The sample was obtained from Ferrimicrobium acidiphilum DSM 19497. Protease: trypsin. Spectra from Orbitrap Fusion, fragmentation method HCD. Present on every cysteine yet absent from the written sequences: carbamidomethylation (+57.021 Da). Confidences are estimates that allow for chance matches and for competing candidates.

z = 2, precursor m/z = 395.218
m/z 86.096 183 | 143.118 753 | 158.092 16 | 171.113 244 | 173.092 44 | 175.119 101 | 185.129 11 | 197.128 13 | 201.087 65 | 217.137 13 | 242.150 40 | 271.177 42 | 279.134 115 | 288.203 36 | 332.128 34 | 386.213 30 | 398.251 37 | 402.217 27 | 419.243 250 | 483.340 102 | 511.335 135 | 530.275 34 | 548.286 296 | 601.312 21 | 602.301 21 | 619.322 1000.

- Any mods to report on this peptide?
  No modifications to list.

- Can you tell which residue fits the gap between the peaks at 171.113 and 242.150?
  The gap amounts to 71.037; the matching residue is alanine (A) at residue mass 71.037.

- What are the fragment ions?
  175.12 y1 +R; 288.20 y2 +L; 419.24 y3 +M; 548.29 y4 +E; 619.32 y5 +A; 171.11 b2 +GL; 242.15 b3 +A; 158.09 y1-17; 271.18 y2-17; 402.22 y3-17; 530.28 y4-18; 601.31 y5-18; 602.30 y5-17; 143.12 a2; 386.21 parent-18^2; 173.09 internal AE-28; 185.13 internal LA; 201.09 internal AE; 332.13 internal AEM; 86.10 imm L/I

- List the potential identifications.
  GLAEMLR
Certainty: 99%

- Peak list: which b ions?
  b2 and b3.

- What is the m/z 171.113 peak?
  That's b2 at m/z 171.113, in other words the first 2 residues (GL), charge 1+.

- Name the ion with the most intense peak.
  The peak at m/z 619.322 is y5: the last 5 residues (AEMLR), charge 1+.